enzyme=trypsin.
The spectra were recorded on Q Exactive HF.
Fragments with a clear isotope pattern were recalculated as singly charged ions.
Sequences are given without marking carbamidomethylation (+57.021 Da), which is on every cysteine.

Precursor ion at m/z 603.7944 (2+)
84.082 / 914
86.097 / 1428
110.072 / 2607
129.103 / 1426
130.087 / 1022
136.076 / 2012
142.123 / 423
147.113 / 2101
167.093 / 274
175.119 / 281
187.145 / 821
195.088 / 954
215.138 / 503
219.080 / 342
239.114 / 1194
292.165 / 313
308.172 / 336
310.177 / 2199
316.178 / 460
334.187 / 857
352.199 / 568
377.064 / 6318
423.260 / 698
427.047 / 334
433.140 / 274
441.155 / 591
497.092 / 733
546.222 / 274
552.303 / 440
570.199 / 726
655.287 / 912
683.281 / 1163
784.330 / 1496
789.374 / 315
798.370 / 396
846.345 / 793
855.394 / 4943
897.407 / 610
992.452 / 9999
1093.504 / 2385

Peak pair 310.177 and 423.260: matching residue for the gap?
For a gap of 113.083, the match is leucine or isoleucine (L/I), with residue mass 113.084.

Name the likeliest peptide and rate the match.
ITHGMDELYK (almost certain, 99%)

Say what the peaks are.
* 84.082 = imm. K-NH3
* 86.097 = imm. L/I
* 110.072 = imm. H
* 129.103 = y1-H2O
* 130.087 = y1-NH3
* 136.076 = imm. Y
* 147.113 = y1
* 167.093 = HG-CO internal
* 187.145 = a2
* 195.088 = HG internal
* 215.138 = b2
* 239.114 = TH internal
* 292.165 = y2-H2O
* 310.177 = y2
* 334.187 = b3-H2O
* 352.199 = b3
* 423.260 = y3
* 433.140 = GMDE internal
* 441.155 = HGMD internal
* 552.303 = y4
* 655.287 = b6
* 784.330 = b7
* 798.370 = y6
* 855.394 = y7
* 897.407 = b8
* 992.452 = y8
* 1093.504 = y9

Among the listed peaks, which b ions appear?
b2, b3, b6, b7 and b8.

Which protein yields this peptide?
Green fluorescent protein (GFP, P42212, Aequorea victoria), residues 229 to 238.